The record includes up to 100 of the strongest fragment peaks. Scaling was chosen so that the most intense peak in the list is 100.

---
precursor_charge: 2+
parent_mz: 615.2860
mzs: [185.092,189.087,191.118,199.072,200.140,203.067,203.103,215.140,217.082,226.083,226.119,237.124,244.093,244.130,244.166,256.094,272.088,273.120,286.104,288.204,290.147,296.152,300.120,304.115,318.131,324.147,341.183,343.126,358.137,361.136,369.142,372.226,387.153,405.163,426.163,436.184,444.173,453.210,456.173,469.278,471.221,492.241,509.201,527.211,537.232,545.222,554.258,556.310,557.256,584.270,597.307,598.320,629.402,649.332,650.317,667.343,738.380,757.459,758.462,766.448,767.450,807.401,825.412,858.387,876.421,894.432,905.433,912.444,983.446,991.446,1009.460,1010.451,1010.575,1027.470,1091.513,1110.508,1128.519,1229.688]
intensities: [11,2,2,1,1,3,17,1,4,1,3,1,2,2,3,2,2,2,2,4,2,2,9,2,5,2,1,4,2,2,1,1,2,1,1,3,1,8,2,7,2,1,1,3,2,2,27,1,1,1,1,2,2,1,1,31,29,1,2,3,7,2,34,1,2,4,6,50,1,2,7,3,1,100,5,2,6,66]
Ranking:
* TTDSSALTYDR - 99%
PTMs: none
Chemical formula: C50H80N14O22
Error: +0.2 ppm
Explained intensity: 70%
Source protein: Proteasome subunit alpha type-3 (PRE9, P23638)
Ions assigned: 290.147 y2, 453.210 y3, 554.258 y4, 667.343 y5, 738.380 y6, 825.412 y7, 912.444 y8, 1027.470 y9, 1128.519 y10, 203.103 b2, 318.131 b3, 405.163 b4, 273.120 y2-NH3, 436.184 y3-NH3, 537.232 y4-NH3, 649.332 y5-H2O, 650.317 y5-NH3, 807.401 y7-H2O, 894.432 y8-H2O, 1009.460 y9-H2O, 1010.451 y9-NH3, 1110.508 y10-H2O, 185.092 b2-H2O, 300.120 b3-H2O, 387.153 b4-H2O, 545.222 b6-H2O, 189.087 internal-TD-CO, 199.072 internal-TD-H2O, 203.067 internal-DS, 215.140 internal-LT, 217.082 internal-TD, 286.104 internal-TDS-H2O, 304.115 internal-TDS, 361.136 internal-DSSA

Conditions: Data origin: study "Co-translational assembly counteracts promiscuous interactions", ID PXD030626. Sample: Saccharomyces cerevisiae. Sample details: material: affinity pull-down eluate. Digested with trypsin. The experiment used Orbitrap Fusion Lumos as its mass spectrometer. These are deconvoluted peaks, so an ion of higher charge, the precursor included, can appear at its 1+ m/z.